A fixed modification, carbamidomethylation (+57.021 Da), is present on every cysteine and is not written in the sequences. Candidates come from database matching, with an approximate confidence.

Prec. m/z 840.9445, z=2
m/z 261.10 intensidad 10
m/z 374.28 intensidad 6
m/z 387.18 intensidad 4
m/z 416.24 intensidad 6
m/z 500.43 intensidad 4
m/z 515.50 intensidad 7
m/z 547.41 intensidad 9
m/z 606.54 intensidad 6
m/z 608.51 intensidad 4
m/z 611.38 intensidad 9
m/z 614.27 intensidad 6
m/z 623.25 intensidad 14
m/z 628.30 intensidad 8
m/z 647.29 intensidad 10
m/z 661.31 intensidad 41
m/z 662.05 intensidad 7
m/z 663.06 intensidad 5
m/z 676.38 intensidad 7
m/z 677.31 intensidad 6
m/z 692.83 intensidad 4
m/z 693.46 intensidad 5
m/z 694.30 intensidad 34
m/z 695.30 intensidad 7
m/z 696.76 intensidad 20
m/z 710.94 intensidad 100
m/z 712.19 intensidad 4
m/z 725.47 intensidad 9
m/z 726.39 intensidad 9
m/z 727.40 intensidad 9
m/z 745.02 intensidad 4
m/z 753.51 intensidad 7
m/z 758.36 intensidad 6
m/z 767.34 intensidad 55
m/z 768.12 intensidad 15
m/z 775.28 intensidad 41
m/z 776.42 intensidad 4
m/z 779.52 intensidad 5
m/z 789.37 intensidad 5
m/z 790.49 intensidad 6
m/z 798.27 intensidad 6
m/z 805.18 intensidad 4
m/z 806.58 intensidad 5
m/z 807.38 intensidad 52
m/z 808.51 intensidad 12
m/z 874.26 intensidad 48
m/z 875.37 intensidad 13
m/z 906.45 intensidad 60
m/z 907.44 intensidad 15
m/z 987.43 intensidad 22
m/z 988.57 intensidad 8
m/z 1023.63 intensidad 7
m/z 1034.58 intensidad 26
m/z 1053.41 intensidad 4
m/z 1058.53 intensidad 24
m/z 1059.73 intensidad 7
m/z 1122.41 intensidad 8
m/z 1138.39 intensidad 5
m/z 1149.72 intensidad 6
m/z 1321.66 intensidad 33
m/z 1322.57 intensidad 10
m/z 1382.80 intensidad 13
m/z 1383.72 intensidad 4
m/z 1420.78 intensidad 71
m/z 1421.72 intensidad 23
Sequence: AQVGGPIALVQDGDVIE (secure, 99%)
Formula: C73H121N19O26; Monoisotopic mass: 1679.8730 Da; Mass error: +0.9 ppm; Intensity explained: 59%; Cleavages seen: 9 of 16; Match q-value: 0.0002; Protein: Dihydroxy-acid dehydratase, mitochondrial (SPAC17G8.06c, Q10318); Organism: Schizosaccharomyces pombe; Measured neutral mass: 1679.874 Da; Stretches of unproven order: A1-V3, G4-I7, G13-D14, I16-E17
Peak assignments:
m/z 261.10 intensidad 10 y2+
m/z 374.28 intensidad 6 ?
m/z 387.18 intensidad 4 ?
m/z 416.24 intensidad 6 ?
m/z 500.43 intensidad 4 ?
m/z 515.50 intensidad 7 ?
m/z 547.41 intensidad 9 ?
m/z 606.54 intensidad 6 ?
m/z 608.51 intensidad 4 ?
m/z 611.38 intensidad 9 ?
m/z 614.27 intensidad 6 ?
m/z 623.25 intensidad 14 b7+
m/z 628.30 intensidad 8 ?
m/z 647.29 intensidad 10 y6+
m/z 661.31 intensidad 41 ?
m/z 662.05 intensidad 7 ?
m/z 663.06 intensidad 5 ?
m/z 676.38 intensidad 7 b8-H2O+
m/z 677.31 intensidad 6 ?
m/z 692.83 intensidad 4 ?
m/z 693.46 intensidad 5 ?
m/z 694.30 intensidad 34 b8+
m/z 695.30 intensidad 7 b8+ isotope
m/z 696.76 intensidad 20 ?
m/z 710.94 intensidad 100 ?
m/z 712.19 intensidad 4 ?
m/z 725.47 intensidad 9 ?
m/z 726.39 intensidad 9 ?
m/z 727.40 intensidad 9 ?
m/z 745.02 intensidad 4 ?
m/z 753.51 intensidad 7 ?
m/z 758.36 intensidad 6 y7-NH3+
m/z 767.34 intensidad 55 ?
m/z 768.12 intensidad 15 ?
m/z 775.28 intensidad 41 y7+
m/z 776.42 intensidad 4 y7+ isotope
m/z 779.52 intensidad 5 a9+
m/z 789.37 intensidad 5 b9-H2O+
m/z 790.49 intensidad 6 b9-NH3+
m/z 798.27 intensidad 6 ?
m/z 805.18 intensidad 4 ?
m/z 806.58 intensidad 5 ?
m/z 807.38 intensidad 52 b9+
m/z 808.51 intensidad 12 b9+ isotope
m/z 874.26 intensidad 48 y8+
m/z 875.37 intensidad 13 y8+ isotope
m/z 906.45 intensidad 60 b10+
m/z 907.44 intensidad 15 b10+ isotope
m/z 987.43 intensidad 22 y9+
m/z 988.57 intensidad 8 y9+ isotope
m/z 1023.63 intensidad 7 ?
m/z 1034.58 intensidad 26 b11+
m/z 1053.41 intensidad 4 ?
m/z 1058.53 intensidad 24 y10+
m/z 1059.73 intensidad 7 ?
m/z 1122.41 intensidad 8 ?
m/z 1138.39 intensidad 5 ?
m/z 1149.72 intensidad 6 b12+
m/z 1321.66 intensidad 33 b14+
m/z 1322.57 intensidad 10 b14+ isotope
m/z 1382.80 intensidad 13 y14+
m/z 1383.72 intensidad 4 y14+ isotope
m/z 1420.78 intensidad 71 b15+
m/z 1421.72 intensidad 23 b15+ isotope

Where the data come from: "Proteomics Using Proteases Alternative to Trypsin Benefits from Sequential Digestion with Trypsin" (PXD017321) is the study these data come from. Sampled organism(s): Schizosaccharomyces pombe OY26. Cells lysed in RIPA with protease inhibitors, short in-gel run on 4-12% Bis-Tris gel, reduction/alkylation, in-gel digestion (AspN or GluC, 16 h), C18 StageTip desalting; nanoLC C18 110 min gradient, Orbitrap Elite, top-20 CID in ion trap. Conditions of this sample: strain: oy26; material: whole cell lysate; extract: in-gel digest with GluC. Digested with Glu-C. Instrument: LTQ Orbitrap Elite (fragmentation by CID). Fragments were measured at unit resolution, so match them within 0.5 m/z.